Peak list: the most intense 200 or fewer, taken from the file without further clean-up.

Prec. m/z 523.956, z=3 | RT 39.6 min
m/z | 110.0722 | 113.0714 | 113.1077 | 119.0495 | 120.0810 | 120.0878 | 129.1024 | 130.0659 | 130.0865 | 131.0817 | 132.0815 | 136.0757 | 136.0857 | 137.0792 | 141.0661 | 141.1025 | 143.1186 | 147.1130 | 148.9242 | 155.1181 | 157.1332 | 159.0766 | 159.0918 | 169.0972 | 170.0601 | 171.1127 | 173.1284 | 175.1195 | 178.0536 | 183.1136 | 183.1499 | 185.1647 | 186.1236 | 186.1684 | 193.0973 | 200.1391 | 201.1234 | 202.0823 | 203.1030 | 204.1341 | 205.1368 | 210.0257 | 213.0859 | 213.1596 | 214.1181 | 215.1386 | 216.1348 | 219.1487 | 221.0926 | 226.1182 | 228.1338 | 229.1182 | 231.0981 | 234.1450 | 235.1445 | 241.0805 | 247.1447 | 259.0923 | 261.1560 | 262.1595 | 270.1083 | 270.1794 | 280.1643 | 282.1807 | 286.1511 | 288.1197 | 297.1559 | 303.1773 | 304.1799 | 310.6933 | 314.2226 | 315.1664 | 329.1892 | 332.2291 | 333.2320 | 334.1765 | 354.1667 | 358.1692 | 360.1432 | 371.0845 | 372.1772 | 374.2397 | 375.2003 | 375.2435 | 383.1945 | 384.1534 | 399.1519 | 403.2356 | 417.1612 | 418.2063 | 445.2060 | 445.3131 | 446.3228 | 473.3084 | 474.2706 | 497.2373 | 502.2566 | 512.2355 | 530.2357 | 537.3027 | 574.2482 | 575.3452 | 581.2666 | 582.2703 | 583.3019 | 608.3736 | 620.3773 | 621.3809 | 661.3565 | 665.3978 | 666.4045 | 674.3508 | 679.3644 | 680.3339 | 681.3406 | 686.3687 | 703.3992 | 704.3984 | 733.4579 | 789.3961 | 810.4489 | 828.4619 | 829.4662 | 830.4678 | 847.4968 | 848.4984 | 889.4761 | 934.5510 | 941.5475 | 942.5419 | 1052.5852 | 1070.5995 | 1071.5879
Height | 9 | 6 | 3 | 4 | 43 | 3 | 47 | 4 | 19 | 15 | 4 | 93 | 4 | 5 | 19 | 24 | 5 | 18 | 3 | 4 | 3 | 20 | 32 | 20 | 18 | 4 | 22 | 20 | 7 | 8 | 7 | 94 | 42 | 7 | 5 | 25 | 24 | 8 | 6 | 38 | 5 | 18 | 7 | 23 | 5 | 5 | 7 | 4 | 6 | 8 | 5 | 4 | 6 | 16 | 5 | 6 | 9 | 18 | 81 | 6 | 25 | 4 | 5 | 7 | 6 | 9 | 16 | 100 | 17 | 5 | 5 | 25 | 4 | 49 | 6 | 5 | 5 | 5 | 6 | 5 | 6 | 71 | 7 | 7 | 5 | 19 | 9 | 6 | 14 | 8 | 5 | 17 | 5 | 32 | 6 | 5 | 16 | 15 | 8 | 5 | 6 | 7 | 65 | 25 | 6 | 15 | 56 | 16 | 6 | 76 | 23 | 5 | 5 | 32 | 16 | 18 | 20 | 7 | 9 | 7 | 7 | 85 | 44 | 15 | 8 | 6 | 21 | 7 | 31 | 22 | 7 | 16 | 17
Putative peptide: VLGTEELYGYLK(cam)K
Confidence: favoured, 75%
What each peak is:
a2: 185.1647
imm. Y: 136.0757
y6: 828.4619
y5: 665.3978
y2: 332.2291
y1-18: 129.1024
y6+i: 829.4662
y7: 941.5475
internal-GTE-18: 270.1083
y5+i: 666.4045
b2: 213.1596
internal-YGY: 384.1534
y1-17: 130.0865
y1: 147.1130
y3: 445.3131
y4: 608.3736
y6+2i: 830.4678
internal-GTEE: 417.1612
internal-GTE: 288.1197
y8-18: 1052.5852
a2+i: 186.1684
y2+i: 333.2320
internal-EEL: 372.1772
internal-TEE: 360.1432
internal-LYGY: 497.2373
imm. Y+i: 137.0792
internal-LYG: 334.1765
internal-EEL-18: 354.1667
b3: 270.1794

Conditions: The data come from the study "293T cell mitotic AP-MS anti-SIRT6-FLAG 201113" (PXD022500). In terms of species, the sample is from Homo sapiens. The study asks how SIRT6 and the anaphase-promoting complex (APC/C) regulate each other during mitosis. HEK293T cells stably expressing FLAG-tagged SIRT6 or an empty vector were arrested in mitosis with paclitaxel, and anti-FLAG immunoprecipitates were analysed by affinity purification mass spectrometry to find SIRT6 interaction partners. The sample: strain: HEK293T; material: cells; treatment: paclitaxel (mitotic arrest); time: mitosis; medium: DMEM with 10% fetal bovine serum; extract: anti-FLAG immunoprecipitation, in-gel digest. Proteins were proteolysed with trypsin. Setup: Q Exactive HF, HCD.